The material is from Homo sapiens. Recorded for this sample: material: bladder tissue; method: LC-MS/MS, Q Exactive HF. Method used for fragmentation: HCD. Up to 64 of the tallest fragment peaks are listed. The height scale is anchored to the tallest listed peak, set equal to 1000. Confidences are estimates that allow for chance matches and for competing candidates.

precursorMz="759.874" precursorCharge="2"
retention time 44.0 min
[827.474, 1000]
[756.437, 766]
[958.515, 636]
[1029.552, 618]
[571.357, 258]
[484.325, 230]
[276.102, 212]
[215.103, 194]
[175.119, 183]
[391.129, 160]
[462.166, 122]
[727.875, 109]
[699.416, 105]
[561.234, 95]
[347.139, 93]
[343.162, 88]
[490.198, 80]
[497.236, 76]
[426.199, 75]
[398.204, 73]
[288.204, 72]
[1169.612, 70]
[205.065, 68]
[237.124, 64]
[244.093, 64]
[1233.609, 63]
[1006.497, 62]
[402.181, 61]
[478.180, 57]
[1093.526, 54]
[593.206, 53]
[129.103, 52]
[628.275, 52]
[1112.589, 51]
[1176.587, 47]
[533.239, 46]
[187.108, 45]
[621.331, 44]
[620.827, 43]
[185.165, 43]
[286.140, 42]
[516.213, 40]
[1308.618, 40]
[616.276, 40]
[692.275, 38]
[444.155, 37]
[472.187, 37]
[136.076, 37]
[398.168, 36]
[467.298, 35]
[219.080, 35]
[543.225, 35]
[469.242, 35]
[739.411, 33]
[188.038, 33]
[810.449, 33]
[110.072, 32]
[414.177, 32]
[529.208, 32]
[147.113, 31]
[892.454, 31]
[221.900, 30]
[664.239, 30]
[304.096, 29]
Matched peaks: y1 at 175.119, a2 at 187.108, GM(+15.99) internal at 205.065, b2 at 215.103, M(+15.99)A internal at 219.080, DAG internal at 244.093, AGM(+15.99) internal at 276.102, b3 at 286.140, y2 at 288.204, b4 at 343.162, AGM(+15.99)A internal at 347.139, DAGM(+15.99) internal at 391.129, b5-CH4SO at 426.199, y4-NH3 at 467.298, b5-H2O at 472.187, y4 at 484.325, b5 at 490.198, b6-CH4SO at 497.236, a6 at 533.239, b6-H2O at 543.225, b6 at 561.234, y5 at 571.357, b7-CH4SO at 628.275, b7 at 692.275, y6 at 699.416, p-CH4SO^2 at 727.875, y7-NH3 at 739.411, y7 at 756.437, y8-NH3 at 810.449, y8 at 827.474, y9 at 958.515, y10 at 1029.552, y11-CH4SO at 1112.589, y12-CH4SO at 1169.612, y11 at 1176.587, y12 at 1233.609
Leading candidate: VDAGM(+15.99)AMAGQSPVLR
Chance of being right: 99%
Competing matches: nothing close
Modifications: oxidation on M5 | Matched intensity: 82% | From protein: Polypyrimidine tract-binding protein 1 (PTBP1, P26599) | Taxon: Homo sapiens | Observed mass: 1517.733 Da | Order not fixed by the main ion series: V1-D2, P12-V13